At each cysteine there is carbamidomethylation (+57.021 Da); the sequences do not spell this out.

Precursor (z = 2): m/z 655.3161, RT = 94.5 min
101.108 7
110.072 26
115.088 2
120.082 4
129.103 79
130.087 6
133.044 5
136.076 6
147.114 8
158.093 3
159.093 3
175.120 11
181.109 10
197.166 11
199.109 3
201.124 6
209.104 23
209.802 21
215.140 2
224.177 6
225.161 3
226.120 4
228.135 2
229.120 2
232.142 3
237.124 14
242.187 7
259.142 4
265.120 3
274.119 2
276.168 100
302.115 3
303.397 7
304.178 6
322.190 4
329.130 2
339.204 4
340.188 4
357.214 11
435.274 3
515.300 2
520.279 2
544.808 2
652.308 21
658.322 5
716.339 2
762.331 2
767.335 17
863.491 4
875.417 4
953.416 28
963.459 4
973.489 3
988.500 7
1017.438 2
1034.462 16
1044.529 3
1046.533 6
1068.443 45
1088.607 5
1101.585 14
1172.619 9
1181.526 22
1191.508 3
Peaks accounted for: a_1 (101.11); imm. F (120.08); y_1-17 (158.09); imm. W (159.09); y_1 (175.12); internal-LD-28 (201.12); b_2-18 (224.18); b_2-17 (225.16); internal-LD (229.12); b_2 (242.19); y_2-17 (259.14); internal-DW-28 (274.12); y_2 (276.17); internal-DW (302.12); b_3-18 (339.20); b_3-17 (340.19); b_3 (357.21); y_5 (652.31); b_5 (658.32); y_6 (767.34); y_7 (953.42); b_8-17 (1017.44); b_8 (1034.46); y_8 (1068.44); y_9 (1181.53)
Assignment: KLDWDNFDTR, probability 99%
Modifications: none
Molecular formula: C58H84N16O19
Monoisotopic mass: 1308.6099 Da
Explained intensity: 51%
Bond coverage: 7 of 9
Measured neutral mass: 1308.618 Da
Residues the ladder does not order: N6-D8

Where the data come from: Source organism: Drosophila melanogaster. Digested with trypsin. Fragmentation mode: HCD.